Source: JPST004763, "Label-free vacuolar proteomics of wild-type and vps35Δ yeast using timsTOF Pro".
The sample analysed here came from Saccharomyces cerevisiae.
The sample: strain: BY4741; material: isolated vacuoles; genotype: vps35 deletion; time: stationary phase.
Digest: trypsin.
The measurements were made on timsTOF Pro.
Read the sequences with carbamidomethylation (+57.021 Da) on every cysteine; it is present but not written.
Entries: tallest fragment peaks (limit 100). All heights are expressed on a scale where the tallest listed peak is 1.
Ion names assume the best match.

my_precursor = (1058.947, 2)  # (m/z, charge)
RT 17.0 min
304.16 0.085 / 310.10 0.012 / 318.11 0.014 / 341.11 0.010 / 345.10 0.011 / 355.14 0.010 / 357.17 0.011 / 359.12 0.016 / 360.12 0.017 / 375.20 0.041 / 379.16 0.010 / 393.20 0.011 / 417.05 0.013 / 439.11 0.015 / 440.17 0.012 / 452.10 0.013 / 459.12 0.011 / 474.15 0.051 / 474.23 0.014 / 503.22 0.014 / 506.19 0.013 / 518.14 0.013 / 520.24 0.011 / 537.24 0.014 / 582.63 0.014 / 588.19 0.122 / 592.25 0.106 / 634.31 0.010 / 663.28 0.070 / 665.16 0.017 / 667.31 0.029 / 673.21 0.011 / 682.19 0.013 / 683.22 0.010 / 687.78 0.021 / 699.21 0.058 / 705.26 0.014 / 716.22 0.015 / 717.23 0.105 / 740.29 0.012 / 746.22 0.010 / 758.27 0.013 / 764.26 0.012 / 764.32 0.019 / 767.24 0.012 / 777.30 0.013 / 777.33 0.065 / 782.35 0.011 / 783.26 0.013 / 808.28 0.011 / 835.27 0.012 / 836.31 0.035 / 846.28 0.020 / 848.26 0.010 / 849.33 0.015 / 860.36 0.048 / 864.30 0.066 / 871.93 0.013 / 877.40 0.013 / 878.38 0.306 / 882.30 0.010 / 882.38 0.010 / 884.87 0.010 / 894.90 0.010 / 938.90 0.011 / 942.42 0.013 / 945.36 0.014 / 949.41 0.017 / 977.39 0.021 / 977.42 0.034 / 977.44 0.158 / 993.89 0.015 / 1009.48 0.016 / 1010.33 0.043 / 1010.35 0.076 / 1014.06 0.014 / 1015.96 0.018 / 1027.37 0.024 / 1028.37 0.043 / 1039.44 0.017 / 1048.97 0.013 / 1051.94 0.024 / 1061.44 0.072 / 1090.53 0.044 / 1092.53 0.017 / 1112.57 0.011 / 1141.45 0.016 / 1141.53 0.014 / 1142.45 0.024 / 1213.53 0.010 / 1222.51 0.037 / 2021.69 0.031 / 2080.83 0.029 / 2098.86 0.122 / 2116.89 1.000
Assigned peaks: 304.16 y2 +ER | 375.20 y3 +A | 592.25 y5 +GC | 663.28 y6 +A | 777.33 y7 +N | 878.38 y8 +T | 977.44 y9 +V | 1090.53 y10 +I | 359.12 b3 +END | 474.15 b4 +D | 588.19 b5 +N | 717.23 b6 +E | 864.30 b7 +F | 1027.37 b8 +Y | 860.36 y8-H2O | 341.11 b3-H2O | 699.21 b6-H2O | 846.28 b7-H2O | 1010.33 b8-NH3 | 836.31 a7 | 2116.89 parent | 345.10 internal NDD | 506.19 internal DNEF
Hits:
1) ENDDNEFYIVTNAGCAER, almost certain, 99%
Elemental formula: C87H129N25O35S | Matched intensity: 65% | Bond coverage: 13 of 17 | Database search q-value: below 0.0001 | Protein match: Aminomethyltransferase, mitochondrial (GCV1, P48015) | Protein positions: 119-136 | Protein's organism: Saccharomyces cerevisiae | Observed mass: 2115.879 Da | Residues the ladder does not order: E1-D3, G14-C15, E17-R18